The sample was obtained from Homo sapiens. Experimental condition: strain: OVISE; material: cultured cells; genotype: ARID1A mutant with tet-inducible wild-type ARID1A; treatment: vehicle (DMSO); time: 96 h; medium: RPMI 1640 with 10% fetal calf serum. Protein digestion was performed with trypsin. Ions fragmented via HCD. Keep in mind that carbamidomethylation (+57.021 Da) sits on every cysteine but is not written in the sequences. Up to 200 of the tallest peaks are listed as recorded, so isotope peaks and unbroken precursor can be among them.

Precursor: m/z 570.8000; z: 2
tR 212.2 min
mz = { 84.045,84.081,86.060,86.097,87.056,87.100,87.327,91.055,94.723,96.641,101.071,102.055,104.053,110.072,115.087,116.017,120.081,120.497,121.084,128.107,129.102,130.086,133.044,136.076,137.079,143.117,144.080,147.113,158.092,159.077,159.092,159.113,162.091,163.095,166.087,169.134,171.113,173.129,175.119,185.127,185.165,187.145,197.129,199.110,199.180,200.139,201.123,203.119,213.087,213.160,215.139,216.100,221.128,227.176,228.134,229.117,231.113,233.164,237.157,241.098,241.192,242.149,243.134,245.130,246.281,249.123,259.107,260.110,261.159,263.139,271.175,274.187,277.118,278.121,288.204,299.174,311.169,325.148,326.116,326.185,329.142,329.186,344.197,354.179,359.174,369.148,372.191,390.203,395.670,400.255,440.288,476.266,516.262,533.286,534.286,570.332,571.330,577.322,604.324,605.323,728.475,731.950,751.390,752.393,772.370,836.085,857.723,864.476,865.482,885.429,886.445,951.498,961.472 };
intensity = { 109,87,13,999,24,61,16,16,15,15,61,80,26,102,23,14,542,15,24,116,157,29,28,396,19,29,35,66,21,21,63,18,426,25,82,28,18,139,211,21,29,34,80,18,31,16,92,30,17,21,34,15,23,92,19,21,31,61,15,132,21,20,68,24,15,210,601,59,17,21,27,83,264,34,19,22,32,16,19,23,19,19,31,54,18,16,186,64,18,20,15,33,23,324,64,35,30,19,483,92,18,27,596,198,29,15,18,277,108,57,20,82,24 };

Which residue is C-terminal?
R (arginine).

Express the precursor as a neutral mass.
Take the m/z, subtract 1.00728, multiply what remains by 2, and you get 1139.585 Da.

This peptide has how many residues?
Its length is 10 residues.

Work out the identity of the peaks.
175.119: y(1) +R, 288.204: y(2) +L, 476.266: y(4) +GM, 533.286: y(5) +G, 604.324: y(6) +A, 751.390: y(7) +F, 864.476: y(8) +L, 277.118: b(2) +[Acetyl]-FS, 390.203: b(3) +L, 158.092: y(1)-17, 271.175: y(2)-17, 516.262: y(5)-17, 259.107: b(2)-18, 372.191: b(3)-18, 162.091: a(1), 249.123: a(2), 173.129: internal-SL-28, 201.123: internal-SL, 233.164: internal-LF-28, 245.130: internal-ML, 261.159: internal-LF, 359.174: internal-GGML, 86.097: immonium L/I, 104.053: immonium M, 120.081: immonium F, 87.100: immonium L/I M+1, 121.084: immonium F M+1, 163.095: a(1) M+1, 260.110: b(2)-18 M+1, 278.121: b(2) M+1, 534.286: y(5) M+1, 605.323: y(6) M+1, 752.393: y(7) M+1, 865.482: y(8) M+1

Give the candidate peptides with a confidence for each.
[Acetyl]-FSLFAGGMLR
Conf.: almost certain, 99%

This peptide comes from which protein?
Transmembrane emp24 domain-containing protein 9 (TMED9, Q9BVK6), residues 129 to 138.

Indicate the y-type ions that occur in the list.
y1, y2, y4, y5, y6, y7 and y8.

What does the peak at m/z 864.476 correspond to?
Identity of m/z 864.476: y(8) - the last 8 residues (LFAGGMLR), charge 1+.

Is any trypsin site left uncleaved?
None were missed.